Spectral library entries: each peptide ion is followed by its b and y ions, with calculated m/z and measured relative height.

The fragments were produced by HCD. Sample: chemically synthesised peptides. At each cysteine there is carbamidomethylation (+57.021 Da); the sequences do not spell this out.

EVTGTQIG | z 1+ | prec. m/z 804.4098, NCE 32
229.118	100	b(2)
317.182	55	y(3)
330.166	51	b(3)
387.187	39	b(4)
488.235	51	b(5)
576.299	22	y(6)
616.294	92	b(6)
729.378	22	b(7)

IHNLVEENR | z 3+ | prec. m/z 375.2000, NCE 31
175.119	15	y(1)
251.150	53	b(2)
289.162	31	y(2)
365.193	89	b(3)
418.204	31	y(3)
478.277	57	b(4)
547.247	100	y(4)
577.346	4	b(5)
646.315	2	y(5)

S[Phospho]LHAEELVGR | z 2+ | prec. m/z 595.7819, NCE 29
175.119	15	y(1)
232.140	8	y(2)
331.209	6	y(3)
418.149	16	b(3)
444.293	7	y(4)
455.741	75	y(8)²⁺
512.283	10	y(9)²⁺
573.336	12	y(5)
702.378	37	y(6)
773.415	100	y(7)

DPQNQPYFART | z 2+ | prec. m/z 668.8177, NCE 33
213.087	7	b(2)
276.167	6	y(2)
341.146	9	b(3)
347.204	12	y(3)
377.698	3	y(6)²⁺
455.188	15	b(4)
494.272	11	y(4)
583.247	10	b(5)
611.304	6	y(10)²⁺
657.336	7	y(5)
754.388	100	y(6)
882.447	19	y(7)
990.432	1	b(8)
996.490	31	y(8)
1124.548	8	y(9)

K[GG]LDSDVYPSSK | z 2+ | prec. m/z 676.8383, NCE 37
147.113	13	y(1)
234.145	25	y(2)
321.177	16	y(3)
356.229	6	b(2)
418.230	100	y(4)
471.256	5	b(3)
581.293	18	y(5)
673.315	5	b(5)
680.361	7	y(6)
772.384	7	b(6)
882.420	7	y(8)
935.447	5	b(7)
997.447	24	y(9)
1110.531	9	y(10)

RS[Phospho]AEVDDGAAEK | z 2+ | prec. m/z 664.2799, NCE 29
147.113	63	y(1)
276.155	49	y(2)
324.107	18	b(2)
347.193	49	y(3)
455.669	20	b(8)²⁺
475.251	100	y(5)
491.187	22	b(9)²⁺
524.186	23	b(4)
590.278	67	y(6)
623.255	26	b(5)
705.305	21	y(7)
738.282	49	b(6)
804.373	19	y(8)
853.309	64	b(7)
910.330	28	b(8)
981.367	48	b(9)
1004.453	21	y(10)
1052.404	39	b(10)
1181.447	57	b(11)